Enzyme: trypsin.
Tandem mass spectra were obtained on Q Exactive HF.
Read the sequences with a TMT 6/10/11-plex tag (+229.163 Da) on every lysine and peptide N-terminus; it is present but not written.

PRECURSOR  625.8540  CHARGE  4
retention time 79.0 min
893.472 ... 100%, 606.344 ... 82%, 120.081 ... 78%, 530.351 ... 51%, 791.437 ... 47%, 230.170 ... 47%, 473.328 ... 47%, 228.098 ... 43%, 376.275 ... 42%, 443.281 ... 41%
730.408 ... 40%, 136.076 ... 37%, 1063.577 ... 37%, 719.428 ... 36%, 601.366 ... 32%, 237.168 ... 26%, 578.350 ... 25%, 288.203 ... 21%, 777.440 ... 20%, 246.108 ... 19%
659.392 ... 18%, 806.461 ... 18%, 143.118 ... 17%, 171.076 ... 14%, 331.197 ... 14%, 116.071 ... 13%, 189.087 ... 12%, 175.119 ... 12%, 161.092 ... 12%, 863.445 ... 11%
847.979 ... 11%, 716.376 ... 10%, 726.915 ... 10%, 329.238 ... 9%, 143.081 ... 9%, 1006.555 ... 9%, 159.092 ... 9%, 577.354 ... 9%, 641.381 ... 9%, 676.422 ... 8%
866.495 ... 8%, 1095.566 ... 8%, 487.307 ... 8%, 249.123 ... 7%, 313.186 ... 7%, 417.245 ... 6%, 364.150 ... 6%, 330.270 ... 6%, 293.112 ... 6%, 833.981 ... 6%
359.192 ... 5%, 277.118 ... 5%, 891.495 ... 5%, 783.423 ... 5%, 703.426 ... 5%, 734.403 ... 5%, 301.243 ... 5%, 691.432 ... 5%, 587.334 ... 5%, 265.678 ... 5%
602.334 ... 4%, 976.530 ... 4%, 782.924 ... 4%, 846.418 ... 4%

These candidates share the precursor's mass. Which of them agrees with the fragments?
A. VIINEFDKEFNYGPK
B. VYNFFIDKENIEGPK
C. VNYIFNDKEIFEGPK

Chosen: C (VNYIFNDKEIFEGPK). Compare the matched b and y ions: 6 for A, 8 for B and 18 for C.

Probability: 0.99
Matched peaks:
120.081,immonium F
136.076,immonium Y
230.170,tag ion
237.168,y2^2
249.123,FE-CO internal
265.678,y3^2
277.118,FE internal
301.243,a1
329.238,b1
376.275,y1
443.281,b2
473.328,y2
487.307,KE internal
530.351,y3
578.350,a3
587.334,NDK internal
602.334,DKE internal
606.344,b3
641.381,y4-H2O
659.392,y4
691.432,a4
703.426,y8^2
716.376,NDKE internal
719.428,b4
726.915,b8^2
734.403,FNDK internal
782.924,b9-NH3^2
783.423,b9-NH3^2+i
791.437,b9^2
806.461,y5
847.979,b10^2
866.495,b5
891.495,y11^2
1095.566,b7